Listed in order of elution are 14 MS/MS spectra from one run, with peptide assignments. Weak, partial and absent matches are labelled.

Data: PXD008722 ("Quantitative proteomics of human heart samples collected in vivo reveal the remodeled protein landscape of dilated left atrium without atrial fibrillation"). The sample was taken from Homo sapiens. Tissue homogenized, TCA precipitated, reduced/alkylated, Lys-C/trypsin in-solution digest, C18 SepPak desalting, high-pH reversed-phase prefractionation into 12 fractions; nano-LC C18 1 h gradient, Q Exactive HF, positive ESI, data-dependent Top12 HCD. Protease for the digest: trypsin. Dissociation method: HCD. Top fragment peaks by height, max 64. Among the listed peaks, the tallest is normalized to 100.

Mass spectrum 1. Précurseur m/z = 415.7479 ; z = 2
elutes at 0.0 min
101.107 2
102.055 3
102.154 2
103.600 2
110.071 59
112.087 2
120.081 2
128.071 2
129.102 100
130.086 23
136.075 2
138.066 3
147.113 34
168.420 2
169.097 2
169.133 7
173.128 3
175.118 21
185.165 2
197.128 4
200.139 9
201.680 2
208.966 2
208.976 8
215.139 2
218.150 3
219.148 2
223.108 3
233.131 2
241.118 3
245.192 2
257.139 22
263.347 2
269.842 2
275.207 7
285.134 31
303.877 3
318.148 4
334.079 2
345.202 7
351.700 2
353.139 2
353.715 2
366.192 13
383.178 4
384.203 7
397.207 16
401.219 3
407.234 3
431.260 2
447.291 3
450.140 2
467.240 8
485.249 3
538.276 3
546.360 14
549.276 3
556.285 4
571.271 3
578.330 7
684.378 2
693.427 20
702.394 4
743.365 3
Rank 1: HFVTAKK (firm)
Modifications: none
Bonds covered: 6 of 6
Assigned peaks: 129.102 [y1-H2O], 110.071 [H immonium], 147.113 [y1], 285.134 [b2], 130.086 [y1-NH3], 257.139 [a2], 693.427 [y6], 546.360 [y5], 366.192 [b3-H2O], 200.139 [internal-AK], 467.240 [b4-H2O], 384.203 [b3], 275.207 [y2], 556.285 [b5], 538.276 [b5-H2O], 485.249 [b4], 447.291 [y4], 407.234 [prec-NH3++], 101.107 [K immonium], 684.378 [b6], 120.081 [F immonium]

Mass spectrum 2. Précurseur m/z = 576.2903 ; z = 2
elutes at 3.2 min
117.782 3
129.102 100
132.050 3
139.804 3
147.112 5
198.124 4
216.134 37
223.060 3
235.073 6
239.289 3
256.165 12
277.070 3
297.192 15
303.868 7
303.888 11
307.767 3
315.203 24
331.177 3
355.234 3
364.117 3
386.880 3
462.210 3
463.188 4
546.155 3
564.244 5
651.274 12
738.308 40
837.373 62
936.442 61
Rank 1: SKVVSSC(+57.02)QEK (firm)
Modifications: carbamidomethylation on C7
Bonds covered: 6 of 9
Assigned peaks: 129.102 [y1-H2O], 837.373 [y7], 936.442 [y8], 738.308 [y6], 216.134 [b2], 315.203 [b3], 297.192 [b3-H2O], 651.274 [y5], 564.244 [y4], 147.112 [y1], 198.124 [b2-H2O]

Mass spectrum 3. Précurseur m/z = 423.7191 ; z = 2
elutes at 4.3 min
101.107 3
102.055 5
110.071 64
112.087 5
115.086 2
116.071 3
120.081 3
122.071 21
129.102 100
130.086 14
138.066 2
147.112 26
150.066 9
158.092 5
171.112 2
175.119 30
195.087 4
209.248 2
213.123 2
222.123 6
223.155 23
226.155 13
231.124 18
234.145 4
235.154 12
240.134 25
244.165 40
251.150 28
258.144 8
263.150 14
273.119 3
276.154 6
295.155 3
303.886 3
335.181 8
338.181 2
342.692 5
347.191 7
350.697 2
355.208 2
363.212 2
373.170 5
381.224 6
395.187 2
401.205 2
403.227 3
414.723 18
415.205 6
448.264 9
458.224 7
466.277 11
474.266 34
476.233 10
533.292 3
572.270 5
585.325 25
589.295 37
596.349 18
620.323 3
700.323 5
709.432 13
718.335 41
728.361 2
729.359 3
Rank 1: KEEANQK (fair); KQEGGAEK (speculative)
Another sequence also explains some of the peaks.
Assigned peaks under the best match: 129.102 [y1-H2O], 718.335 [y6], 589.295 [y5], 147.112 [y1], 240.134 [b2-H2O], 130.086 [y1-NH3], 258.144 [b2], 458.224 [b4], 415.205 [prec-NH3++], 700.323 [b6], 102.055 [E immonium], 572.270 [b5], 101.107 [a1]

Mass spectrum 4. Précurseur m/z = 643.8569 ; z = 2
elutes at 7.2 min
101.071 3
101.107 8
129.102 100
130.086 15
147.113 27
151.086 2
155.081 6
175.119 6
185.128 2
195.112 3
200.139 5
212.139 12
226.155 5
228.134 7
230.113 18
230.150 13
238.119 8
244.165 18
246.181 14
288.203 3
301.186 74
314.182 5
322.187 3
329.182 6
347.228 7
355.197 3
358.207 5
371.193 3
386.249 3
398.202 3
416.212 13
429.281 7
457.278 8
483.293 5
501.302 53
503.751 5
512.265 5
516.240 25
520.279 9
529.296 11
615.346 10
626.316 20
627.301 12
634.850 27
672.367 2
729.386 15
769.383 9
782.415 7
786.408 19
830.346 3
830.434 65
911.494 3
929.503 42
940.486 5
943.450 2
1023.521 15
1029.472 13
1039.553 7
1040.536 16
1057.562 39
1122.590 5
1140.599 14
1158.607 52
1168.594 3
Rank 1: KTQVTNNPGTVK (firm)
Modifications: none
Bonds covered: 10 of 11
Assigned peaks: 129.102 [y1-H2O], 830.434 [y8], 501.302 [y5], 1158.607 [y11], 929.503 [y9], 1057.562 [y10], 634.850 [prec-H2O++], 147.113 [y1], 786.408 [b7], 230.113 [internal-TQ], 1040.536 [y10-NH3], 130.086 [y1-NH3], 729.386 [y7], 1023.521 [b10-H2O], 1140.599 [b11], 246.181 [y2], 230.150 [b2], 212.139 [b2-H2O], 615.346 [y6], 769.383 [b7-NH3], 520.279 [y10-H2O++], 101.107 [a1], 457.278 [b4], 228.134 [internal-QV], 347.228 [y3], 1039.553 [y10-H2O], 429.281 [a4], 329.182 [internal-TQV], 155.081 [internal-PG], 483.293 [y5-H2O], 940.486 [b9], 1122.590 [b11-H2O], 358.207 [b3], 512.265 [b10-H2O++], 200.139 [internal-QV-CO], 101.071 [Q immonium], 911.494 [y9-H2O], 355.197 [internal-PGTV], 672.367 [b6]

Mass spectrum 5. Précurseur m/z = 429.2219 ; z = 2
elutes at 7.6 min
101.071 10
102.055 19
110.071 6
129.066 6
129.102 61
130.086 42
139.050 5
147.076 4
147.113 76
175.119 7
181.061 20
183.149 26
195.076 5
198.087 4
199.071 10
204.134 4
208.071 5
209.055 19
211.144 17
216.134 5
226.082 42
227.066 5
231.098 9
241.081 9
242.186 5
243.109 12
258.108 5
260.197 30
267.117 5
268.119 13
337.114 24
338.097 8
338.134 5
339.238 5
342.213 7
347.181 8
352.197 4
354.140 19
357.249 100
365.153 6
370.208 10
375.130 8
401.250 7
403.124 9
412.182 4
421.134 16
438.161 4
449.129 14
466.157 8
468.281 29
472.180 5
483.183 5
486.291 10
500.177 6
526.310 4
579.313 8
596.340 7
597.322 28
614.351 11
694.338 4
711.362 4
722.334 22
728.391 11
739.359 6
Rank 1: ENQEPLK (firm)
Modifications: none
Bonds covered: 6 of 6
Assigned peaks: 357.249 [y3], 147.113 [y1], 129.102 [y1-H2O], 226.082 [b2-H2O], 130.086 [y1-NH3], 260.197 [y2], 468.281 [y4-H2O], 597.322 [y5-NH3], 183.149 [internal-PL-CO], 354.140 [b3-H2O], 102.055 [a1], 211.144 [internal-PL], 243.109 [internal-NQ], 614.351 [y5], 728.391 [y6], 486.291 [y4], 101.071 [Q immonium], 596.340 [y5-H2O], 258.108 [internal-QE], 483.183 [b4-H2O], 227.066 [b2-NH3], 339.238 [y3-H2O], 242.186 [y2-H2O], 711.362 [y6-NH3]

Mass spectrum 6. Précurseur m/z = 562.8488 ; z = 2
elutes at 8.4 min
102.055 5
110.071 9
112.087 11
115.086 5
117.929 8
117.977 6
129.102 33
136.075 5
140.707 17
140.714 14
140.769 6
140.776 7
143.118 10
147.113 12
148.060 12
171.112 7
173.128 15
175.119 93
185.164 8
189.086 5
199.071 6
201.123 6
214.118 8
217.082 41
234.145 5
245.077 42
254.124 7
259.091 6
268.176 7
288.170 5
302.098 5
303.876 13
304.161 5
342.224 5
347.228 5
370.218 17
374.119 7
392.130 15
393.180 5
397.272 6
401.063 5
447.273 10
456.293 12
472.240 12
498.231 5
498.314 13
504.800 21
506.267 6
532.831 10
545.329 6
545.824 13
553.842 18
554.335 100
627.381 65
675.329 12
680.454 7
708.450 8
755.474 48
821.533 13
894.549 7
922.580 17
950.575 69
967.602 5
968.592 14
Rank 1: VNRKPIIER (firm)
Modifications: none
Bonds covered: 6 of 8
Assigned peaks: 554.335 [prec-NH3++], 175.119 [y1], 950.575 [b8], 627.381 [y5], 755.474 [y6], 504.800 [y8-NH3++], 553.842 [prec-H2O++], 370.218 [b3], 922.580 [a8], 498.314 [b4], 821.533 [b7], 456.293 [y7++], 112.087 [R-NH3 immonium], 214.118 [b2], 708.450 [b6], 894.549 [y7-NH3], 680.454 [a6], 304.161 [y2], 102.055 [E immonium], 342.224 [a3]

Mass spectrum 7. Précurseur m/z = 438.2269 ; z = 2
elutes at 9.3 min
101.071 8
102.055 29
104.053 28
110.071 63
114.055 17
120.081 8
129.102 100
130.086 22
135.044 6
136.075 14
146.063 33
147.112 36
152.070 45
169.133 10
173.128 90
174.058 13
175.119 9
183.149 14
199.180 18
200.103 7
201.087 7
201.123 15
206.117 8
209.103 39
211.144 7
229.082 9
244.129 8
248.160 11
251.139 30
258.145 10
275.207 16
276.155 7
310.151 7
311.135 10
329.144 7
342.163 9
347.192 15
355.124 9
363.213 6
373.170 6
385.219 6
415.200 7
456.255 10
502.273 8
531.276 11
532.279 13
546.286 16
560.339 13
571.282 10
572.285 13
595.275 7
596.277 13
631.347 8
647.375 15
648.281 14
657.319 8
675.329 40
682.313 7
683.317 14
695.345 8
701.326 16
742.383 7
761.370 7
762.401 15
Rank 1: (+42.01)-ADSGLDKK (good); SLEAQAEK (speculative)
Another sequence also explains some of the peaks.
Modifications: acetylation on the N-terminus
Bonds covered: 5 of 7
Assigned peaks under the best match: 129.102 [y1-H2O], 147.112 [y1], 130.086 [y1-NH3], 114.055 [b1], 275.207 [y2], 762.401 [y7], 647.375 [y6], 560.339 [y5], 229.082 [b2], 355.124 [b4-H2O], 201.087 [a2]

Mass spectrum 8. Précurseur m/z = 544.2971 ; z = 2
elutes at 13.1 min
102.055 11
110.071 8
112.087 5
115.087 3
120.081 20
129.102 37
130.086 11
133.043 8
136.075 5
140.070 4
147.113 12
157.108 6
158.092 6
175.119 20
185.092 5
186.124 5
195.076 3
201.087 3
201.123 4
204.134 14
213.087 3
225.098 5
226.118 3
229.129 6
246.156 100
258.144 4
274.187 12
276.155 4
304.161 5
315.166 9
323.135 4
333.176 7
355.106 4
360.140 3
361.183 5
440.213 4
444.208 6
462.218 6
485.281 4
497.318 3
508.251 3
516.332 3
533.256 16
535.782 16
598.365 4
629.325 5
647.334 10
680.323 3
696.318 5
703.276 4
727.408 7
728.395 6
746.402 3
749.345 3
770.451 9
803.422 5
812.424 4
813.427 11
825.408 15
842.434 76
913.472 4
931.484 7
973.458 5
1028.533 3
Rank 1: RQSLIEDAR (firm)
Modifications: none
Bonds covered: 7 of 8
Assigned peaks: 246.156 [y2], 842.434 [b7], 175.119 [y1], 535.782 [prec-NH3++], 825.408 [b7-NH3], 102.055 [E immonium], 931.484 [y8], 727.408 [b6], 158.092 [y1-NH3], 157.108 [y1-H2O], 229.129 [y2-NH3], 803.422 [y7], 112.087 [R-NH3 immonium], 361.183 [y3], 598.365 [b5], 201.123 [internal-SL], 913.472 [b8], 485.281 [b4]

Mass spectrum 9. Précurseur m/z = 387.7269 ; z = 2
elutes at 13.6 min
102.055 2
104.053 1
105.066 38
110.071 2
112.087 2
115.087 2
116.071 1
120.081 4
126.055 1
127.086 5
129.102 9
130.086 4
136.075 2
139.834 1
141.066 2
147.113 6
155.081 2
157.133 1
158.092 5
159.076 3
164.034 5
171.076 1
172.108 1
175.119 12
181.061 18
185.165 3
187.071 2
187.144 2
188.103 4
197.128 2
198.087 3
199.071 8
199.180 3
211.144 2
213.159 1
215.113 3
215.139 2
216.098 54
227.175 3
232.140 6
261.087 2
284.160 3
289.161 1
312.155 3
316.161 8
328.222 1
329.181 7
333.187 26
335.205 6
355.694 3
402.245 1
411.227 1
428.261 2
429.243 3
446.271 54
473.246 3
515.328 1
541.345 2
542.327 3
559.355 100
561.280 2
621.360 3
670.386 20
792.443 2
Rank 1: SQLLTGR (firm)
Modifications: none
Bonds covered: 5 of 6
Assigned peaks: 559.355 [y5], 216.098 [b2], 446.271 [y4], 333.187 [y3], 670.386 [y6-NH3], 175.119 [y1], 316.161 [y3-NH3], 199.071 [b2-NH3], 329.181 [b3], 232.140 [y2], 335.205 [y6-H2O++], 158.092 [y1-NH3], 188.103 [a2], 215.113 [y2-NH3], 199.180 [internal-LL-CO], 227.175 [internal-LL], 542.327 [y5-NH3], 159.076 [internal-TG], 312.155 [b3-NH3], 429.243 [y4-NH3], 198.087 [b2-H2O], 187.144 [internal-LT-CO], 197.128 [internal-LT-H2O], 541.345 [y5-H2O], 215.139 [internal-LT], 112.087 [R-NH3 immonium], 428.261 [y4-H2O], 141.066 [internal-TG-H2O], 328.222 [internal-LLT]

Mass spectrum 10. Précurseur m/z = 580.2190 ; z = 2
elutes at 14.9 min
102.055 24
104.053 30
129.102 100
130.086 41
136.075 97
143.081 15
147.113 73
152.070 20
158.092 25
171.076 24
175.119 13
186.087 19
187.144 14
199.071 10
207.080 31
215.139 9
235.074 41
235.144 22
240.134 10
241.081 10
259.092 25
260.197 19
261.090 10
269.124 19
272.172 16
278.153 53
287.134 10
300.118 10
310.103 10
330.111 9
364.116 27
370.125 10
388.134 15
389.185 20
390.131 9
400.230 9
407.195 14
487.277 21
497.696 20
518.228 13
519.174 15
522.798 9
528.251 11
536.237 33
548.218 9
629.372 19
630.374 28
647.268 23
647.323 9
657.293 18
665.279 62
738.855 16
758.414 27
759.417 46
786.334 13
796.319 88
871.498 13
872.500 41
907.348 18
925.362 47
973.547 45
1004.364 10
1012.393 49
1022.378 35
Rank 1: M(+15.99)SEMEEEMK (firm)
Modifications: oxidation on M1
Bonds covered: 8 of 8
Assigned peaks: 129.102 [y1-H2O], 796.319 [y6], 147.113 [y1], 665.279 [y5], 278.153 [y2], 1012.393 [y8], 925.362 [y7], 130.086 [y1-NH3], 235.074 [b2], 536.237 [y4], 207.080 [a2], 104.053 [M immonium], 364.116 [b3], 259.092 [internal-EE], 102.055 [E immonium], 171.076 [b2-CH4SO], 647.268 [y5-H2O], 389.185 [y3-H2O], 497.696 [y8-H2O++], 907.348 [y7-H2O], 388.134 [internal-EEE], 519.174 [internal-EMEE], 407.195 [y3], 518.228 [y4-H2O], 241.081 [internal-EE-H2O], 370.125 [internal-EEE-H2O], 261.090 [internal-EM], 300.118 [b3-CH4SO], 548.218 [prec-CH4SO++], 390.131 [internal-EME]

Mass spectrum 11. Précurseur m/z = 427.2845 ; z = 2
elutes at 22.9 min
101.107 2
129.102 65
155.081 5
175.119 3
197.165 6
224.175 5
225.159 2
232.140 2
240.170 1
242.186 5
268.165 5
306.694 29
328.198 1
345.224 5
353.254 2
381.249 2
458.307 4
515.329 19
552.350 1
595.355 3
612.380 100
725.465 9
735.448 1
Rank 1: KLPGIIGR (firm)
Modifications: none
Bonds covered: 7 of 7
Assigned peaks: 612.380 [y6], 306.694 [y6++], 515.329 [y5], 725.465 [y7], 242.186 [b2], 268.165 [internal-LPG], 155.081 [internal-PG], 224.175 [b2-H2O], 345.224 [y3], 458.307 [y4], 595.355 [y6-NH3], 175.119 [y1], 381.249 [internal-LPGI], 232.140 [y2], 101.107 [a1], 225.159 [b2-NH3], 328.198 [y3-NH3]

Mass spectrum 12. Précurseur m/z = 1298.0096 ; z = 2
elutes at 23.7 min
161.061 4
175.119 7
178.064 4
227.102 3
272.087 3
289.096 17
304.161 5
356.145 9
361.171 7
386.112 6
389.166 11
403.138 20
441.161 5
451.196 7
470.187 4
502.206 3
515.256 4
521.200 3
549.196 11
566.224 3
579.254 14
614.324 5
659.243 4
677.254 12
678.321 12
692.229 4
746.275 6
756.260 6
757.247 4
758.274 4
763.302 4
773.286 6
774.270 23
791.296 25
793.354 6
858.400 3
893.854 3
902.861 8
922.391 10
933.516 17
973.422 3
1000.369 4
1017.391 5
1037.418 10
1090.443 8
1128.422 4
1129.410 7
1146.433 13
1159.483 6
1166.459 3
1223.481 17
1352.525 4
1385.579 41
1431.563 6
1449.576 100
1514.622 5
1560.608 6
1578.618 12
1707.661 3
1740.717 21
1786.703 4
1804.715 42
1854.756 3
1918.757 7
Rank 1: SSDVC(+57.02)QNPEEPEGEDEDVQM(+15.99)ER (firm)
Modifications: carbamidomethylation on C5 and oxidation on M20
Bonds covered: 18 of 21
Assigned peaks: 1449.576 [y12], 1804.715 [y15], 1385.579 [y12-CH4SO], 791.296 [b7], 774.270 [b7-NH3], 1740.717 [y15-CH4SO], 403.138 [internal-C(+57.02)QN], 289.096 [internal-C(+57.02)Q], 1223.481 [y10], 579.254 [y4], 1146.433 [b10], 678.321 [y5], 677.254 [b6], 1578.618 [y13], 389.166 [b4], 549.196 [b5], 1037.418 [y8], 922.391 [y7], 356.145 [internal-PEE], 902.861 [y15++], 1918.757 [y16], 361.171 [a4], 451.196 [y3], 1129.410 [b10-NH3], 175.119 [y1], 1159.483 [y10-CH4SO], 773.286 [b7-H2O], 793.354 [y6], 1431.563 [y12-H2O], 1560.608 [y13-H2O], 1017.391 [b9], 304.161 [y2], 1514.622 [y13-CH4SO], 614.324 [y5-CH4SO], 1000.369 [b9-NH3], 659.243 [b6-H2O], 470.187 [internal-NPEE], 1786.703 [y15-H2O], 763.302 [a7], 515.256 [y4-CH4SO], 1128.422 [b10-H2O], 1352.525 [y11], 1854.756 [y16-CH4SO], 893.854 [y15-H2O++], 1166.459 [y9], 973.422 [y8-CH4SO], 521.200 [a5], 1707.661 [y14], 502.206 [internal-VC(+57.02)QN], 227.102 [internal-PE], 272.087 [b3-H2O]

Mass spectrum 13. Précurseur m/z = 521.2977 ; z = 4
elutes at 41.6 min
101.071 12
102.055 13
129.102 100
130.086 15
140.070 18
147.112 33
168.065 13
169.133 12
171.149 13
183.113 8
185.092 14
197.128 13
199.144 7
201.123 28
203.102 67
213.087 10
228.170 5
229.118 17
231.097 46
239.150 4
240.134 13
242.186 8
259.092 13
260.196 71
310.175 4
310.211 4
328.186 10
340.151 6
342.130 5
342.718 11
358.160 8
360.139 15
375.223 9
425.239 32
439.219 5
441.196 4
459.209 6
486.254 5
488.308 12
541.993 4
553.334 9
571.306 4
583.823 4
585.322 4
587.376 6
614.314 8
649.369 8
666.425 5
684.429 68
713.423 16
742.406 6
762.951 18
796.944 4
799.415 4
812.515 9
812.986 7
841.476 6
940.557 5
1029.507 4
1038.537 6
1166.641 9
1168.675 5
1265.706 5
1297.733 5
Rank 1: TEEVVVKEDLQKPVLDLK (firm)
Modifications: none
Bonds covered: 14 of 17
Assigned peaks: 129.102 [y1-H2O], 260.196 [y2], 684.429 [y6], 203.102 [a2], 231.097 [b2], 147.112 [y1], 425.239 [internal-PVLD], 201.123 [internal-EV-CO], 762.951 [y13++], 229.118 [internal-EV], 713.423 [y12++], 130.086 [y1-NH3], 360.139 [b3], 102.055 [E immonium], 197.128 [internal-PV], 171.149 [internal-VV-CO], 259.092 [internal-EE], 169.133 [internal-PV-CO], 101.071 [Q immonium], 488.308 [y4], 342.718 [y6++], 213.087 [b2-H2O], 328.186 [internal-EVV], 812.515 [y7], 375.223 [y3], 358.160 [internal-EEV], 649.369 [y11++], 242.186 [y2-H2O], 199.144 [internal-VV], 340.151 [internal-EEV-H2O], 459.209 [b4], 587.376 [y5], 228.170 [internal-VK], 342.130 [b3-H2O], 1297.733 [y11], 486.254 [internal-KEDL], 310.175 [internal-EVV-H2O], 310.211 [internal-PVL], 1029.507 [b9], 441.196 [b4-H2O], 541.993 [y14+++]

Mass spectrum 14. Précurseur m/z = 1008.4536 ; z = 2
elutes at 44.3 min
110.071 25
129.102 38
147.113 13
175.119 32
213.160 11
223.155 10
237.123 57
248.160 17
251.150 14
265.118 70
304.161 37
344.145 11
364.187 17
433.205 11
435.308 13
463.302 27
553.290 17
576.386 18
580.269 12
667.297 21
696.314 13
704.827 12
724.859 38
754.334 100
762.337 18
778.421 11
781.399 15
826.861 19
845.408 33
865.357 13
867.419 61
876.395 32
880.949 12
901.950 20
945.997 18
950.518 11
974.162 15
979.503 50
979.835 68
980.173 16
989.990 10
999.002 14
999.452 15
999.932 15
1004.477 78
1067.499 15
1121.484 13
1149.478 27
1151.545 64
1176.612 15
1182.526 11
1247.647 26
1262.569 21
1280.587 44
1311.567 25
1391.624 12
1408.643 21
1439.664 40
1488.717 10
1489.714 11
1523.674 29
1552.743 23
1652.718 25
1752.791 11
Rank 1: TYVEDQEFHISSFEER (firm)
Modifications: none
Bonds covered: 14 of 15
Assigned peaks: 754.334 [y6], 1004.477 [y8], 265.118 [b2], 1151.545 [y9], 867.419 [y7], 237.123 [a2], 1280.587 [y10], 304.161 [y2], 175.119 [y1], 876.395 [y14++], 1523.674 [y12], 1149.478 [b9], 110.071 [H immonium], 1652.718 [y13], 1408.643 [y11], 667.297 [y5], 1262.569 [b10], 826.861 [y13++], 762.337 [y12++], 364.187 [b3], 999.932 [prec-NH3++], 999.452 [prec-H2O++], 251.150 [internal-HI], 696.314 [y11-NH3++], 1121.484 [a9], 865.357 [b7], 580.269 [y4], 704.827 [y11++], 1391.624 [y11-NH3], 344.145 [internal-VED], 433.205 [y3], 223.155 [internal-HI-CO]